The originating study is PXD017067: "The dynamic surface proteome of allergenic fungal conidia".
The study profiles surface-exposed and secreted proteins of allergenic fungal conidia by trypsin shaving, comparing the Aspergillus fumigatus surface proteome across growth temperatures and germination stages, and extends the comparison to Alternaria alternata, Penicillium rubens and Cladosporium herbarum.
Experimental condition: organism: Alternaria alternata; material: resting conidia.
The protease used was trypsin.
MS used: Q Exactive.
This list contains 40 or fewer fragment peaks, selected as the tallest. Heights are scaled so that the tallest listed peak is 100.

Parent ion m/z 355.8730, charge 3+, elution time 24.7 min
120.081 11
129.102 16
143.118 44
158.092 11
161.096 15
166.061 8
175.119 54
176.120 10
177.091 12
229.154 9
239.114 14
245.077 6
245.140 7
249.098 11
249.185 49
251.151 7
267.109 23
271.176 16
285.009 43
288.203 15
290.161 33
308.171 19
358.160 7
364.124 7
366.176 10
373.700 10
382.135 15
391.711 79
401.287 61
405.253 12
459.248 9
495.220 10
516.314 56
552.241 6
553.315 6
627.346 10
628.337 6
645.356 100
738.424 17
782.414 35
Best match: IGIHEDILR (prob. 99%)
Modifications: none; Formula: C47H80N14O14; Theoretical neutral mass: 1064.5978 Da; Bond coverage: 6 of 8; Observed mass: 1064.597 Da; Order not fixed by the main ion series: I1-I3
Interpreted peaks:
120.081 11 unknown
129.102 16 unknown
143.118 44 a2
158.092 11 y1-NH3
161.096 15 unknown
166.061 8 unknown
175.119 54 y1
176.120 10 y1 M+1
177.091 12 unknown
229.154 9 unknown
239.114 14 int. HE-CO
245.077 6 int. ED
245.140 7 unknown
249.098 11 int. HE-H2O
249.185 49 unknown
251.151 7 int. IH
267.109 23 int. HE
271.176 16 y2-NH3
285.009 43 unknown
288.203 15 y2
290.161 33 unknown
308.171 19 int. GIH
358.160 7 int. EDI
364.124 7 int. HED-H2O
366.176 10 unknown
373.700 10 unknown
382.135 15 int. HED
391.711 79 y6(2+)
401.287 61 y3
405.253 12 unknown
459.248 9 unknown
495.220 10 int. IHED
516.314 56 y4
552.241 6 unknown
553.315 6 unknown
627.346 10 y5-H2O
628.337 6 unknown
645.356 100 y5
738.424 17 unknown
782.414 35 y6